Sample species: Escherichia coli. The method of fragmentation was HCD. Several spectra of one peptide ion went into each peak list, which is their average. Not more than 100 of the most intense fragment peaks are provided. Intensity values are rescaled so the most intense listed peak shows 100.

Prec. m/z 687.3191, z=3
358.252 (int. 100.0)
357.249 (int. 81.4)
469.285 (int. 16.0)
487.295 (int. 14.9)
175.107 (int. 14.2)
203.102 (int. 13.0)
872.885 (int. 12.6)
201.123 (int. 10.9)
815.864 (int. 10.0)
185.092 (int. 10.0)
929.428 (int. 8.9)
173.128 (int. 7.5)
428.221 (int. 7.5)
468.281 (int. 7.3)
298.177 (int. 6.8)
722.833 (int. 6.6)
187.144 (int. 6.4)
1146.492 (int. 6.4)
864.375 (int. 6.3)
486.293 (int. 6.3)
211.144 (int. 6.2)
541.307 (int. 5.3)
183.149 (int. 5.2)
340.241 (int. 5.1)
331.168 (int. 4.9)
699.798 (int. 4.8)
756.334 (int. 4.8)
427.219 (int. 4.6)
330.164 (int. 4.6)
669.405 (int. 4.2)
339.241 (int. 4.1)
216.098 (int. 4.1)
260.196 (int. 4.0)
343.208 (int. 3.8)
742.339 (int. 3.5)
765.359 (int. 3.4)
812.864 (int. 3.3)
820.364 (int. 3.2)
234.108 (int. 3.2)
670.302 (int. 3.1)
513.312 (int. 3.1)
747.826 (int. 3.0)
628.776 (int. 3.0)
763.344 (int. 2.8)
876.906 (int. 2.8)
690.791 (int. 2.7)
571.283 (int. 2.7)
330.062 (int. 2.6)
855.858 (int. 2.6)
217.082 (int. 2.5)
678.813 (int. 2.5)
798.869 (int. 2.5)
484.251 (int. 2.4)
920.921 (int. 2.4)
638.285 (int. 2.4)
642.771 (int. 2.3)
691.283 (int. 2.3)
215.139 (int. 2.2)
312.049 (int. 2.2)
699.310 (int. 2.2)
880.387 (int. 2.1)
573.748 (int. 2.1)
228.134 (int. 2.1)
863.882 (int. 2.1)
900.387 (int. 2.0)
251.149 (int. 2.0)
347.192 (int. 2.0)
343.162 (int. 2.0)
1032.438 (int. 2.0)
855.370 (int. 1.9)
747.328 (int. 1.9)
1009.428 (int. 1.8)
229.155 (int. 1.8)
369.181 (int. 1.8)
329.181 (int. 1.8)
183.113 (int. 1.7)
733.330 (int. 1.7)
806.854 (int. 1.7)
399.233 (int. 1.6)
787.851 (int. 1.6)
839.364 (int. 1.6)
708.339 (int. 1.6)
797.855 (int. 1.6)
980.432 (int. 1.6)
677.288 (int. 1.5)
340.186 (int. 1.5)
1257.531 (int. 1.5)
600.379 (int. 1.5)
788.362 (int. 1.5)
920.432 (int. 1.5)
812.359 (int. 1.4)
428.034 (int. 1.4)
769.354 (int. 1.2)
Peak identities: 234.108 = y2 +QS | 347.192 = y3 +I | 484.251 = y4 +H | 571.283 = y5 +S | 708.339 = y6 +H | 765.359 = y7 +G | 880.387 = y8 +D | 1009.428 = y9 +E | 1146.492 = y10 +H | 573.748 = y10++ | 722.833 = y13++ +GLQ | 815.864 = y15++ +GE | 872.885 = y16++ +N | 929.428 = y17++ +L | 203.102 = b2 +TT | 216.098 = y2-H2O | 217.082 = y2-NH3 | 329.181 = y3-H2O | 330.164 = y3-NH3 | 1257.531 = y11-NH3 | 628.776 = y11-H2O++ | 806.854 = y15-H2O++ | 863.882 = y16-H2O++ | 864.375 = y16-NH3++ | 920.921 = y17-NH3++ | 185.092 = b2-H2O | 298.177 = b3-H2O | 175.107 = a2
Proposed peptide: TTLNGEGLQHEDGHSHIQS (confidence 99%)
Calculated monoisotopic mass: 2058.9355 Da
Protein: Pyruvate dehydrogenase E1 component (aceE, P0AFG8)
Residues: 632-650
Organism: Escherichia coli
Order not fixed by the main ion series: G5-E6, G7-Q9, Q18-S19